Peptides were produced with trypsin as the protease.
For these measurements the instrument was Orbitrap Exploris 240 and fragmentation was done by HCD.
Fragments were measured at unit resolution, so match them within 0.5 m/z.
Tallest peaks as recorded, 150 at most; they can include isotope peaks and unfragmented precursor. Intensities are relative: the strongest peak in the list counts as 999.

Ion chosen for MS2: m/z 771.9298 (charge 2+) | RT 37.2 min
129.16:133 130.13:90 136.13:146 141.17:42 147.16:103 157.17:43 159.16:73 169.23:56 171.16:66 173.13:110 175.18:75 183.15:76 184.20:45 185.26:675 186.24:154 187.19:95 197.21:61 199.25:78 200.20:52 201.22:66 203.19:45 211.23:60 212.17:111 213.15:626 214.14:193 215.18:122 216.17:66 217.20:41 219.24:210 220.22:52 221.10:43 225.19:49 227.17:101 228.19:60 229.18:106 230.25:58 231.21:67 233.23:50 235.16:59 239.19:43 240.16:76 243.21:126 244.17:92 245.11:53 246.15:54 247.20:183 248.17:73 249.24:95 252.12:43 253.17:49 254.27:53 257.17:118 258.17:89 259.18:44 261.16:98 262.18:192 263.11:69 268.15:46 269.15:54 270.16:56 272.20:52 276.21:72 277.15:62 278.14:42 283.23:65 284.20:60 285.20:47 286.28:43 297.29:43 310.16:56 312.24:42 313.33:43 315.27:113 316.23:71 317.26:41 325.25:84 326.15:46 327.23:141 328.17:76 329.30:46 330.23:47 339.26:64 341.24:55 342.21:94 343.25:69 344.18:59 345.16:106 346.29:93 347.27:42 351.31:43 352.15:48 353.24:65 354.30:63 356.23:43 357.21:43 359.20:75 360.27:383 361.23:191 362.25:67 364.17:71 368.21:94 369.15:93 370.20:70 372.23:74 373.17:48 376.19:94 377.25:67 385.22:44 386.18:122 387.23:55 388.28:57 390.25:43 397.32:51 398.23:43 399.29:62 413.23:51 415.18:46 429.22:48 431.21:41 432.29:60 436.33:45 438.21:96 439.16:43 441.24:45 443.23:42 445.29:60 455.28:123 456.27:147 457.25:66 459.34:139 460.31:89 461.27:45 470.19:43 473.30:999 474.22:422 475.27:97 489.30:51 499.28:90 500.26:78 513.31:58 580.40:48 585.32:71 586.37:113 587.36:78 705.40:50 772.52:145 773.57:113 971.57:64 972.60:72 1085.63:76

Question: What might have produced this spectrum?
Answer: VIFVIEQQIPNDK (0.99)

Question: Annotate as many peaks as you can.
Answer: 129.16 -> y1-H2O; 147.16 -> y1; 185.26 -> a2; 213.15 -> b2; 262.18 -> y2; 342.21 -> b3-H2O; 359.20 -> y3-NH3; 360.27 -> b3; 376.19 -> y3; 455.28 -> y4-H2O; 456.27 -> y4-NH3; 459.34 -> b4; 473.30 -> y4; 474.22 -> y4 isotope; 586.37 -> y5; 971.57 -> y8

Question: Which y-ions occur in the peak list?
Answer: y1, y2, y3, y4, y5 and y8.

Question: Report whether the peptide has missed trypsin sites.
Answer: No site was missed.